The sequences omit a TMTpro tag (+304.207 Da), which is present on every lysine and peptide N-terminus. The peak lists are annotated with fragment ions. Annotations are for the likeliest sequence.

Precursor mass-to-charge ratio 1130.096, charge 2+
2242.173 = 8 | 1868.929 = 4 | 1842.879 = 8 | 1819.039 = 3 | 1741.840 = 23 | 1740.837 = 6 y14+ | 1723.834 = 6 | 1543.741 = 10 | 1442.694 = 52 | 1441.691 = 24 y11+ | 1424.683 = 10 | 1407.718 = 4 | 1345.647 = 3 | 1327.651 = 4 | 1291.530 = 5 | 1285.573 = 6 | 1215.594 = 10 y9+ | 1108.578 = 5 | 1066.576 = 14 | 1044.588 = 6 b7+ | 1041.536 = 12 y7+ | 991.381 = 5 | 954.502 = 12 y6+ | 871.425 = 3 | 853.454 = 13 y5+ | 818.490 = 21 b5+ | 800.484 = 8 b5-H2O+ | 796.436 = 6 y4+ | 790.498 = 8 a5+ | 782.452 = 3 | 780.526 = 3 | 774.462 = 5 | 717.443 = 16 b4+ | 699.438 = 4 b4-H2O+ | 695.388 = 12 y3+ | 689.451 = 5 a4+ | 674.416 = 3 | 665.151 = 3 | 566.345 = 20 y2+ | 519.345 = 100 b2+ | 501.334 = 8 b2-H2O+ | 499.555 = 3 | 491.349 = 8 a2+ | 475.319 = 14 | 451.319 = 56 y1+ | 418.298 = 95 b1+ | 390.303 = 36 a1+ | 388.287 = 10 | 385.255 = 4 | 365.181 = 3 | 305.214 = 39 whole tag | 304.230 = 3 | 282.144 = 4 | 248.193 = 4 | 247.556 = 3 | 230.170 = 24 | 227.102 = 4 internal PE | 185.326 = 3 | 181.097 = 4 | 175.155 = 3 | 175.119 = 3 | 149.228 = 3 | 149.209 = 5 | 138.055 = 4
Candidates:
* LTPTTPESSSTGTEDK | 0.99
Elemental formula: C83[13C]14H161N19[15N]4O37
Share of listed intensity explained: 65%
Protein: Sequestosome-1 (Sqstm1, Q64337)
Measured neutral mass: 2258.177 Da

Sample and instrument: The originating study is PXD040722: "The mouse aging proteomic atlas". The biological material was derived from Mus musculus. enzyme=trypsin. The instrument in this experiment was Orbitrap Fusion Lumos.